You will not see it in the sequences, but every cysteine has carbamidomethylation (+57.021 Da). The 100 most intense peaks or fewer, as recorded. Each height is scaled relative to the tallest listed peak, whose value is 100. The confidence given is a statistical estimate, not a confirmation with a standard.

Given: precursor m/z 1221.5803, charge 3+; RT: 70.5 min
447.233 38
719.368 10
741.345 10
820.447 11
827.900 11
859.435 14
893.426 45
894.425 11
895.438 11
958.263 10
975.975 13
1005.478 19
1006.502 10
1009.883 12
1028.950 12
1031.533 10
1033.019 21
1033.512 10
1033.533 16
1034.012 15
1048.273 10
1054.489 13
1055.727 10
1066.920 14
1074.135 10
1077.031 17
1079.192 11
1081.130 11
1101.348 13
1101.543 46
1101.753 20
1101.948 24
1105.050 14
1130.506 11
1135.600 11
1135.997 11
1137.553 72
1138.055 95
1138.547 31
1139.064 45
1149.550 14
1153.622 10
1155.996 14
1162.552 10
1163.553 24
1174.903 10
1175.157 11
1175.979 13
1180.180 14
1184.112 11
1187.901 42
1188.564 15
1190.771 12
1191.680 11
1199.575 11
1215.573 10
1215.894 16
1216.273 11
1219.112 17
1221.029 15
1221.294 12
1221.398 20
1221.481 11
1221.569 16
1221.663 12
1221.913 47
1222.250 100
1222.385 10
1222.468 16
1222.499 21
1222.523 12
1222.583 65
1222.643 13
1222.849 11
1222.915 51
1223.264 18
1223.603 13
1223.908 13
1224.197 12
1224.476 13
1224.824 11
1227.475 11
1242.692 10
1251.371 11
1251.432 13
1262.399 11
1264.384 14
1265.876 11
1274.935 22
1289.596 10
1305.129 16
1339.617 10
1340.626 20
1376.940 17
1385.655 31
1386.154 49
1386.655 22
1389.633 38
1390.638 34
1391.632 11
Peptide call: DLDFSTSHGAVSATPPAPTLVSGDPWYPWYNWK, probability 90%
Formula: C172H236N40O50 | Calculated monoisotopic mass: 3661.7154 Da | Explained intensity: 30% | Backbone bonds with an ion: 8 of 32 | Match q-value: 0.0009 | From protein: Small ribosomal subunit protein mS40 (MRPS18B, Q9Y676) | Residues the ladder does not order: D1-V11, S12-T14, P15-A17, P18-V21, S22-G23, P25-Y27, P28-Y30, N31-K33
Peak identities: y3 (447.233); y6 (893.426); y9 (1339.617); y19^2+ (1137.553); b11 (1130.506); b14 (1389.633); b17^2+ (827.900); b21^2+ (1033.019); b23^2+ (1105.050); b24^2+ (1162.552); b27^2+ (1385.655); p-H2O^3+ (1215.573); y6 13C (894.425); b21^2+ 13C (1033.512); b21^2+ 13C2 (1034.012); y19^2+ 13C (1138.055); y19^2+ 13C2 (1138.547); b27^2+ 13C (1386.154); b27^2+ 13C2 (1386.655); b14 13C (1390.638); b14 13C2 (1391.632)

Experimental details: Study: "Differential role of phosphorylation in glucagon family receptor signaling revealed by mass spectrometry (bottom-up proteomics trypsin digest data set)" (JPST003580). Organism of origin: Homo sapiens. Recorded for this sample: strain: FreeStyle 293-F; material: cells; treatment: biotinylated GCGR antagonist; dose: 1 µM; time: 10 min. Digestion of the proteins employed trypsin.